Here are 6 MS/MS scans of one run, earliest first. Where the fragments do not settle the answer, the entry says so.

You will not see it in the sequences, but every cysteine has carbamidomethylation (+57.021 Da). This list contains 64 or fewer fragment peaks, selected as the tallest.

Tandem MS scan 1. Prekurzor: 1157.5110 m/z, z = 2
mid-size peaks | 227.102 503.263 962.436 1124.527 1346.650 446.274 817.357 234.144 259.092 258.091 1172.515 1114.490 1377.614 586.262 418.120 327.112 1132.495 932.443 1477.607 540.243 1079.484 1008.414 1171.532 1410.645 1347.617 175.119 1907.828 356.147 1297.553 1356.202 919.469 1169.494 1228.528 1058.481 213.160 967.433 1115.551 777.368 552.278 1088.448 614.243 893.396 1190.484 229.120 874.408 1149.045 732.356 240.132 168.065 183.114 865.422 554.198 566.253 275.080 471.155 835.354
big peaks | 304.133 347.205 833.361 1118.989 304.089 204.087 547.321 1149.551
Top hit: LVEAEDN[+0.9840]MNCQM[+15.9949]SNITVTAR as its M+1 isotope
P(correct): 60%
Other possibilities: LVEAEDNMNCQM[+15.9949]SNITVTAR as its M+2 isotope (confidence 10%)
Either deamidation, or the instrument picked a heavier isotope.
Marked peaks for the first candidate: y1 175.12; y3 347.21; y4 446.27; y5 547.32; y12 1410.65; b2 213.16; y12-CH4SO 1346.65; y17-CH4SO 1907.83

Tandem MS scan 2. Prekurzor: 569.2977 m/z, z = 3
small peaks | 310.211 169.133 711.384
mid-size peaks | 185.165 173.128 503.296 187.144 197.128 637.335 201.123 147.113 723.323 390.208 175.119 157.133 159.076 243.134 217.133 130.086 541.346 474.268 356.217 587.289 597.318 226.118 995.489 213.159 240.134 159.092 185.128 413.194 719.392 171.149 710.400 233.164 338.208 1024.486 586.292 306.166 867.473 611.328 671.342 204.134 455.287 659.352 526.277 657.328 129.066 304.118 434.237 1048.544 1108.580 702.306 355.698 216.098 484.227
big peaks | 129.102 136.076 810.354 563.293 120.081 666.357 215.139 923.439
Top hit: IAGFHAIGGSQYINTR as its M+1 isotope
P(correct): 99%
Other possibilities: nothing close
Marked peaks: y1 175.12; y3 390.21; y4 503.30; y5 666.36; y9 995.49; y10 1108.58; b2 185.13; b5 526.28; b6 597.32; b7 710.40; b7(2+) 355.70; a2 157.13; p-NH3(3+) 563.29; int. AGFH 413.19; immonium F 120.08; immonium Y 136.08

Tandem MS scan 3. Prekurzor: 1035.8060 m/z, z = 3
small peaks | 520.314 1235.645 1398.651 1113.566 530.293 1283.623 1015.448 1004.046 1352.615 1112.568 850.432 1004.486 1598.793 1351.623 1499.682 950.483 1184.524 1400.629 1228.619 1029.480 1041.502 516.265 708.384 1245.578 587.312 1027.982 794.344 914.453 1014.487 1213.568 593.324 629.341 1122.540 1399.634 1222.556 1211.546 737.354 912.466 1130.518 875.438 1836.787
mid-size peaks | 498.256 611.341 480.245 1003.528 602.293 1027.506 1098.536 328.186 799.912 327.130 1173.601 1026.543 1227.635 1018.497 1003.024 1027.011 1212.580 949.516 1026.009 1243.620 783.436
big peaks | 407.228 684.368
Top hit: SFPGGDFKPAGENNWTDANGEEVPGPSAQK as its M+2 isotope
P(correct): 75%
Other possibilities: SFPGGDFKPAGEN[+0.9840]NWTDANGEEVPGPSAQK as its M+1 isotope (confidence 10%); SFPGGDFKPAGENN[+0.9840]WTDANGEEVPGPSAQK as its M+1 isotope (confidence 5%)
Either deamidation, or the instrument picked a heavier isotope.
Marked peaks for the first candidate: y5 530.29; y6 587.31; y7 684.37; y8 783.44; y9 912.47; y10 1041.50; y11 1098.54; y12 1212.58; y13 1283.62; y14 1398.65; y15 1499.68; b10 1004.49; b14-H2O 1400.63; b15-NH3(2+) 794.34; p-NH3(3+) 1029.48; int. PGGD 327.13; int. PGGDFK 602.29

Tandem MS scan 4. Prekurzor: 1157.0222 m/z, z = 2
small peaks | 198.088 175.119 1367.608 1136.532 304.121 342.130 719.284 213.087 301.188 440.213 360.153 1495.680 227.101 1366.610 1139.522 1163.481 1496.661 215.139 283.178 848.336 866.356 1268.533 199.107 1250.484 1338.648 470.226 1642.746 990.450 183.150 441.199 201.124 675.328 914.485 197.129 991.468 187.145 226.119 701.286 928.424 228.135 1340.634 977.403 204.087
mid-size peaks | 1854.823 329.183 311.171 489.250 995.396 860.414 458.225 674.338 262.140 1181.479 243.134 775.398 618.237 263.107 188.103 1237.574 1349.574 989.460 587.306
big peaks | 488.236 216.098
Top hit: NTLEPDFEETFEWSVPEDK as its M+1 isotope
P(correct): 99%
Other possibilities: nothing close
Marked peaks: y2 262.14; y4 488.24; y5 587.31; y6 674.34; y7 860.41; y8 989.46; y9 1136.53; y10 1237.57; y11 1366.61; y12 1495.68; y13 1642.75; y15 1854.82; b2 216.10; b3 329.18; b4 458.23; y4-H2O 470.23; y11-NH3 1349.57; b2-H2O 198.09; b3-H2O 311.17; b4-H2O 440.21; b4-NH3 441.20; a2 188.10; a3 301.19; int. TL-CO 187.15; int. VP 197.13; int. EP-CO 199.11; int. PD 213.09; int. TL 215.14; int. EP 227.10; int. LE 243.13; int. EPD 342.13; y11 13C 1367.61

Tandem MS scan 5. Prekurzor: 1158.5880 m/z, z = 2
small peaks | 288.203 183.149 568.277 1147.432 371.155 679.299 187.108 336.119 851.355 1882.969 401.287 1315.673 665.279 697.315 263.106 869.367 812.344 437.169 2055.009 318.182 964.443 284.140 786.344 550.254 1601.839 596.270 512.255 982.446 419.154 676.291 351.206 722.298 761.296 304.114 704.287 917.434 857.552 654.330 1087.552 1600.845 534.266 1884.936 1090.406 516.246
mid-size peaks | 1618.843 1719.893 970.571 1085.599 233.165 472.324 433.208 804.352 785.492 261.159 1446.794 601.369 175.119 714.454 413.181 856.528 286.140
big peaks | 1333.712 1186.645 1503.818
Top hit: FLGDYTDGLFTDNAALEAILR as its M+1 isotope
P(correct): 99%
Other possibilities: nothing close
Marked peaks: y1 175.12; y2 288.20; y3 401.29; y4 472.32; y5 601.37; y6 714.45; y7 785.49; y8 856.53; y9 970.57; y10 1085.60; y11 1186.65; y12 1333.71; y13 1446.79; y14 1503.82; y15 1618.84; y16 1719.89; y17 1882.97; y19 2055.01; b2 261.16; b3 318.18; b4 433.21; b5 596.27; b6 697.32; b7 812.34; b8 869.37; b9 982.45; y15-H2O 1600.85; y15-NH3 1601.84; b8-H2O 851.36; b9-H2O 964.44; a2 233.17; a5 568.28; int. LGD 286.14; int. GDY 336.12; int. GDYT 437.17

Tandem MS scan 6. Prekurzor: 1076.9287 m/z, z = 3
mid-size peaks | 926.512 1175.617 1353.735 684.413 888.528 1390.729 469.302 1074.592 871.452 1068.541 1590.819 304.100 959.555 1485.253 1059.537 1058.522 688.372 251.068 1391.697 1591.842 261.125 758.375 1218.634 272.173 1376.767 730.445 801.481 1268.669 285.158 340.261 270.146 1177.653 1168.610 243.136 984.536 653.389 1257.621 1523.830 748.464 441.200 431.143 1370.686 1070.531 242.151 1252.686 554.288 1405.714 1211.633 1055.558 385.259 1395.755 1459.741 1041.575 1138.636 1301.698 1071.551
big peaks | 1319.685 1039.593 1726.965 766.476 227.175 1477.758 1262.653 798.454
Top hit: IILEPTVPEVDLGFIISAGSTDASATLQQIK as its M+2 isotope
P(correct): 99%
Other possibilities: nothing close
Marked peaks: y6 730.45; y7 801.48; y8 888.53; y9 959.56; y10 1074.59; y11 1175.62; y12 1262.65; y13 1319.69; y14 1390.73; y15 1477.76; y16 1590.82; b2 227.18; b3 340.26; b4 469.30; b7 766.48; b13 1376.77; b14 1523.83; y15-H2O 1459.74; y21-H2O(2+) 1059.54; b7-H2O 748.46; int. PEVD 441.20

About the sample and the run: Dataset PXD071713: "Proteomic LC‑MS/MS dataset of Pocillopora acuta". Sample from Pocillopora acuta. Sample details: material: whole larvae (pool of 10); time: stage 4 settler. The digesting enzyme was trypsin. MS2 spectra: HCD, acquired on Q Exactive HF.